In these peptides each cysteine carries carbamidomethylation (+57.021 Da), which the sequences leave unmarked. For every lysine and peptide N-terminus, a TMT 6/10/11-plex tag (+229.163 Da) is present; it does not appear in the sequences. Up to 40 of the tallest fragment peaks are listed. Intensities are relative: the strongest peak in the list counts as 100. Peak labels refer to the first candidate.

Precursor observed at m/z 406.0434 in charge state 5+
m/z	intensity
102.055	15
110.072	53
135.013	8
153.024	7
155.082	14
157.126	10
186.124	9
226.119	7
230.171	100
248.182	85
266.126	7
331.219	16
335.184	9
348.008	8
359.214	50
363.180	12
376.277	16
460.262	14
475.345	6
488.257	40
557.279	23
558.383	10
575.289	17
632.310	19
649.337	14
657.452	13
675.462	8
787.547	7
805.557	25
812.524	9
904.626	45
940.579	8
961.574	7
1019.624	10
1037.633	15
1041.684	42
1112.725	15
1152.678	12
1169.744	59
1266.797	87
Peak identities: 376.277 = y1 +K; 475.345 = y2 +V; 675.462 = y4 +VT; 812.524 = y5 +H; 940.579 = y7 +GA; 1037.633 = y8 +P; 359.214 = b1 +E; 488.257 = b2 +E; 575.289 = b3 +S; 632.310 = b4 +G; 558.383 = y3-H2O; 657.452 = y4-H2O; 1019.624 = y8-H2O; 557.279 = b3-H2O; 331.219 = a1; 460.262 = a2; 226.119 = internal PGA; 266.126 = internal GAH; 363.180 = internal PGAH; 102.055 = imm. E; 110.072 = imm. H; 230.171 = cleaved tag
Top hit: EESGKPGAHVTVK, 99%
Mods: only the fixed ones
Calculated mass: 2025.1827 Da
Share of listed intensity explained: 50%
Cleavages seen: 10 of 12
From protein: Heterogeneous nuclear ribonucleoproteins A2/B1 (HNRNPA2B1, P22626)
Location: 100-112
Measured neutral mass: 2025.181 Da
Order not shown by the fragments: G7-A8, V10-T11

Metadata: Taxon: Homo sapiens. The sample: strain: iPSC line with NKX2-1 GFP and SFTPC tdTomato reporters; material: iPSC-derived alveolar epithelial type 2 cells; genotype: doxycycline-inducible KRAS G12D in AAVS1; extract: whole proteome; tmt mix: doxycycline vs vehicle. The peptides result from digestion with trypsin. MS/MS acquired on Q Exactive HF-X. Processing: isotope clusters collapsed and converted to charge 1; other peaks left as measured.